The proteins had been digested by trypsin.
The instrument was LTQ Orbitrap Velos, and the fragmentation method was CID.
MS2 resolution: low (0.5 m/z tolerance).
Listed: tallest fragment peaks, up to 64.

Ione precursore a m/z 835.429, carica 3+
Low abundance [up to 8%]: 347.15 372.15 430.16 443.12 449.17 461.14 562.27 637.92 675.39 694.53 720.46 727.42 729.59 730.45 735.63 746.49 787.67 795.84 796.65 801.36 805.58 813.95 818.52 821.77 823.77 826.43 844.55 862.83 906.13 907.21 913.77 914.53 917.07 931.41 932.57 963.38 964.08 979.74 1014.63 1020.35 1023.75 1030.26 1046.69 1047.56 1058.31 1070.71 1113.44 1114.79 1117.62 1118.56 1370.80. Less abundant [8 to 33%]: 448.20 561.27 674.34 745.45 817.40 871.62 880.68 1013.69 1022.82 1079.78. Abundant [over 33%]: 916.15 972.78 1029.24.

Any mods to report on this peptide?
Yes, oxidation on M2 and oxidation on M12.

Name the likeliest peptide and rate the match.
EM(+15.99)LAPTAAIVGM(+15.99)GLADSVALITDGR, 0.99

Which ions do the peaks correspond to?
347.15 -> y3; 372.15 -> b3-H2O; 448.20 -> y4; 449.17 -> y4 13C; 461.14 -> b4; 561.27 -> y5; 562.27 -> y5 13C; 637.92 -> b13 2+; 674.34 -> y6; 675.39 -> y6 13C; 694.53 -> b14 2+; 727.42 -> y7-H2O; 730.45 -> b7; 745.45 -> y7; 801.36 -> b8; 844.55 -> y8; 871.62 -> b18-H2O 2+; 880.68 -> b18 2+; 916.15 -> b19 2+; 931.41 -> y9; 932.57 -> y9 13C; 972.78 -> b20 2+; 1013.69 -> b10 or y21-H2O 2+; 1022.82 -> y21 2+; 1029.24 -> b21 2+; 1046.69 -> y10; 1047.56 -> y10 13C; 1058.31 -> y22 2+; 1079.78 -> b22 2+; 1114.79 -> y23 2+; 1117.62 -> y11; 1118.56 -> y11 13C